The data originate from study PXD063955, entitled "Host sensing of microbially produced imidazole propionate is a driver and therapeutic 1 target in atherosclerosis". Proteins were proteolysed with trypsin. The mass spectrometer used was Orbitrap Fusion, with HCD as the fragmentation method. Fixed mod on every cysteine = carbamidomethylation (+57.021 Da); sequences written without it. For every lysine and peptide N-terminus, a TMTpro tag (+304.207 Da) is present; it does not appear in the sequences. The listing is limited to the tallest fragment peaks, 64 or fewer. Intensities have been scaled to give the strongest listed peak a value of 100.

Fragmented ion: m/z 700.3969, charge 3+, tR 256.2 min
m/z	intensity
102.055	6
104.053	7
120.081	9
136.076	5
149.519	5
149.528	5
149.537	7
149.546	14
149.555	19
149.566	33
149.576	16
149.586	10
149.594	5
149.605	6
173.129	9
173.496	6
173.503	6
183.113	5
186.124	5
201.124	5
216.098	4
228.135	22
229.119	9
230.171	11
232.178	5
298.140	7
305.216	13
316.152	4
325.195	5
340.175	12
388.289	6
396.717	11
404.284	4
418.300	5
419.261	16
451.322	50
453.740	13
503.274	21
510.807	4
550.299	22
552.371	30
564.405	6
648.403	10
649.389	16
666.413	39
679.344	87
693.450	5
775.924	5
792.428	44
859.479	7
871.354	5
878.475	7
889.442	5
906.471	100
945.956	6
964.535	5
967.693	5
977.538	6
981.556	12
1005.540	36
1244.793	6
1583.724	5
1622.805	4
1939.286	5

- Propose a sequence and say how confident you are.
  NMELNVLDSLNTK
Certainty: 0.99

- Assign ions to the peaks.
  451.322	y1
552.371	y2
666.413	y3
981.556	y6
419.261	b1
550.299	b2
679.344	b3
792.428	b4
906.471	b5
1005.540	b6
648.403	y3-H2O
649.389	y3-NH3
325.195	y3-NH3²⁺
964.535	y6-NH3
889.442	b5-NH3
878.475	a5
173.129	internal SL-CO
183.113	internal SL-H2O
201.124	internal SL
216.098	internal NT
228.135	internal LN
229.119	internal LD
298.140	internal LDS-H2O
316.152	internal LDS
102.055	Imm-E
104.053	Imm-M
305.216	cleaved tag

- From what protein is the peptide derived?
  AP-3 complex subunit delta-1 (Ap3d1, O54774), residues 1009 to 1021.

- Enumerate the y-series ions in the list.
  y1, y2, y3 and y6.

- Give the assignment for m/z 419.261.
  At m/z 419.261: b1, corresponding to the first residue (N), charge 1+.

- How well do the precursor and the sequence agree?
  The error is +4.7 ppm, given a calculated m/z of 700.3936.